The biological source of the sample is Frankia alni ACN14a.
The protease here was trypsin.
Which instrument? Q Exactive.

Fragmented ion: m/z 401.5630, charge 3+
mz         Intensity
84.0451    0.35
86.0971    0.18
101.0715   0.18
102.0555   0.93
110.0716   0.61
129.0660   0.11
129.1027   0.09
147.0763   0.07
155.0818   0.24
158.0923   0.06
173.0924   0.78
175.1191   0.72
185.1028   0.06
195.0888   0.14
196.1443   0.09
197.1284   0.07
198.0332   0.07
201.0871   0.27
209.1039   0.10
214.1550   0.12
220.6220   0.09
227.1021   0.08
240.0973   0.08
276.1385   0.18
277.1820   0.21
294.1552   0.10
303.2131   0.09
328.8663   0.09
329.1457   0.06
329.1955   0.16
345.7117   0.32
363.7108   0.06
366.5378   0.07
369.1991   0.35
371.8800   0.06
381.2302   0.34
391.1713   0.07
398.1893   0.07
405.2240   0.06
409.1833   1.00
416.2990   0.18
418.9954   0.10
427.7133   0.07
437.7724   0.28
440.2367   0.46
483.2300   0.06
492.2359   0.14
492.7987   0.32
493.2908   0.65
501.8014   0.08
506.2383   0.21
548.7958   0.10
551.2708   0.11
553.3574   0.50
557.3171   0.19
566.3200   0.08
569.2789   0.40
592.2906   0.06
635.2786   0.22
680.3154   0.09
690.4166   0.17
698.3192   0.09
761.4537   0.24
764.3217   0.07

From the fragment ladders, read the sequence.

The precursor, m/z 401.5630 with charge state 3+, has neutral mass 1201.667 Da.

y series, C-terminal end first, starting from the mass of water plus a proton (19.018):
y1 175.1191: +156.1013 = R
y2 303.2131: +128.0940 = K
y3 416.2990: +113.0859 = L/I
y4 553.3574: +137.0584 = H
y5 690.4166: +137.0592 = H
y6 761.4537: +71.0371 = A
How far from the last y ion to MH+? 441.22 = a stretch of undetermined residues

b series, read from the N-terminus, starting from a proton (1.007):
b2 201.0871: +200.0798 = a mass that would fit A + E
b3 329.1457: +128.0586 = Q

The complement of y 761.4537 lies 113.08 from b 329.1457: L/I

The steps fix [200.0798 Da]QLAHHLKR, where a mass stands for residues that they leave open. Read L as L or I.

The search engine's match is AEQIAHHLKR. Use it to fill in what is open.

200.0798 Da is AE, whose residues add up to 200.080.
Calculated mass 1201.668 Da; observed 1201.667 Da.

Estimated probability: 99%
Labelled peaks: 175.1191 y1; 303.2131 y2; 416.2990 y3; 553.3574 y4; 277.1820 y4 2+; 690.4166 y5; 345.7117 y5 2+; 761.4537 y6; 381.2302 y6 2+; 437.7724 y7 2+; 501.8014 y8 2+; 566.3200 y9 2+; 201.0871 b2; 329.1457 b3; 158.0923 y1-NH3; 493.2908 y8-NH3 2+; 557.3171 y9-H2O 2+; 173.0924 a2; 209.1039 internal AH; 84.0451 immonium E-H2O; 86.0971 immonium L/I; 101.0715 immonium Q; 102.0555 immonium E; 110.0716 immonium H
Apparently also in the isolation window: HGVDPEEAGHR, charge 3, m/z 401.85; its peaks: 195.0888 b2; 294.1552 b3; 369.1991 y3; 409.1833 b4; 440.2367 y4; 506.2383 b5; 569.2789 y5; 635.2786 b6; 698.3192 y6; 764.3217 b7